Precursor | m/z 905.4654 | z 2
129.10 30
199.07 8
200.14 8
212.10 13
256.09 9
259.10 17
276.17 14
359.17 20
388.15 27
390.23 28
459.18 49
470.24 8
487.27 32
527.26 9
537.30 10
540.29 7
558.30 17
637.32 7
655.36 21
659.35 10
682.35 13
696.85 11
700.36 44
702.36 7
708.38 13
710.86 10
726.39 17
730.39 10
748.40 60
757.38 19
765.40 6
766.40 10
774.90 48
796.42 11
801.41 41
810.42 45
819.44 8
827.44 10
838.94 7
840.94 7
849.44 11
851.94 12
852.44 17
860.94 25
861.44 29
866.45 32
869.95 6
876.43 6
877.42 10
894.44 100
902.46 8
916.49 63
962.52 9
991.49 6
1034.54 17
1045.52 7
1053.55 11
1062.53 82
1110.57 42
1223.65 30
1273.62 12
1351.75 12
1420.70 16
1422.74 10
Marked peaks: 390.23 (y4+); 537.30 (y5+ +F); 748.40 (y7+ +PN); 819.44 (y8+ +A); 916.49 (y9+ +P); 1053.55 (y10+ +H); 1110.57 (y11+ +G); 1223.65 (y12+ +I); 1351.75 (y13+ +K); 840.94 (y17++); 388.15 (b4+); 459.18 (b5+ +A); 700.36 (b7+ +KI); 757.38 (b8+ +G); 894.44 (b9+ +H); 991.49 (b10+ +P); 1062.53 (b11+ +A); 1273.62 (b13+ +PN); 637.32 (b13++); 1420.70 (b14+ +F); 710.86 (b14++); 774.90 (b15++ +K); 810.42 (b16++ +A); 860.94 (b17++ +T); 730.39 (y7-H2O+); 199.07 (b2-H2O+); 256.09 (b3-H2O+); 682.35 (b7-H2O+); 876.43 (b9-H2O+); 877.42 (b9-NH3+); 1045.52 (b11-NH3+); 851.94 (b17-H2O++); 852.44 (b17-NH3++); 866.45 (a9+); 1034.54 (a11+); 200.14 (int. AK); 212.10 (int. PN); 259.10 (int. SGN); 276.17 (int. FK); 359.17 (int. PNF); 487.27 (int. PNFK); 527.26 (int. PAPNF); 558.30 (int. PNFKA); 655.36 (int. PAPNFK); 659.35 (int. PNFKAT); 861.44 (b17++ M+1)
Putative peptide: [+42.0106]-SSGNAKIGHPAPNFKATA
How sure: 99%
Also possible: -
PTMs: acetylation on the N-terminus
Matched intensity: 83%
Cleavages seen: 14 of 17
Protein: Peroxiredoxin-1 (PRDX1, Q06830)
Measured neutral mass: 1808.916 Da
Residues the ladder does not order: S2-N4, P12-N13

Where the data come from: Organisms in this study: Escherichia coli and Homo sapiens. The sample: strain: A549; material: cells. The peptides were not produced by a protease digestion step. Data were collected with HCD fragmentation on Orbitrap Exploris 480.